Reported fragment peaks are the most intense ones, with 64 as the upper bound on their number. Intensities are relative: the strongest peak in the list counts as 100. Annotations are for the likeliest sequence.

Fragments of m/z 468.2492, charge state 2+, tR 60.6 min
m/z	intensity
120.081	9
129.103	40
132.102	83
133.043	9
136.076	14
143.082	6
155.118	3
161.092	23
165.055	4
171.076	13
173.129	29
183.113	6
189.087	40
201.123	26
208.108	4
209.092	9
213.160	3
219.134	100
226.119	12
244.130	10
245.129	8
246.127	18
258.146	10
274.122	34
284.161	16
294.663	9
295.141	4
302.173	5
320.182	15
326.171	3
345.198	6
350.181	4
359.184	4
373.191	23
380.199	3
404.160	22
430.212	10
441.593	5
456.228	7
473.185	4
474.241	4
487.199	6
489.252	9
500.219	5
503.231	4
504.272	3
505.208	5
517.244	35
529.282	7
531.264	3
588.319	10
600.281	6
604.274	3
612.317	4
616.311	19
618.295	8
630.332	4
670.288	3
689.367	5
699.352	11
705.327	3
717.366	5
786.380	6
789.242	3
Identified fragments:
132.102,y1 +L
219.134,y2 +S
320.182,y3 +T
244.130,b2 +DK
404.160,b3 +C(cam)
517.244,b4 +L
616.311,b5 +V
717.366,b6 +T
359.184,b6^2
201.123,y2-18
302.173,y3-18
226.119,b2-18
500.219,b4-17
699.352,b6-18
350.181,b6-18^2
786.380,b7-18
489.252,a4
588.319,a5
689.367,a6
161.092,int(TS-28)
171.076,int(TS-18)
189.087,int(TS)
213.160,int(LV)
246.127,int(C(cam)L-28)
274.122,int(C(cam)L)
373.191,int(C(cam)LV)
474.241,int(C(cam)LVT)
133.043,imm C(cam)
Peptide call: DKC(cam)LVTSL (near certain, 99%)
Mods: carbamidomethylation on C3; Error: +4.8 ppm; Share of listed intensity explained: 67%; Bond coverage: 6 of 7; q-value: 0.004; Taxon: Trichoplusia ni; Order not fixed by the main ion series: D1-K2

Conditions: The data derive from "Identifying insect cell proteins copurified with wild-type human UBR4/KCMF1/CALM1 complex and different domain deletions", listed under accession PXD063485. Species: Trichoplusia ni. Experimental condition: strain: High Five cells; material: purified recombinant human UBR4/KCMF1/CALM1 complex with copurified insect proteins; extract: HisTrap affinity and size-exclusion purification. Peptides were produced with Asp-N as the protease. Data were collected with HCD fragmentation on Orbitrap Exploris 480.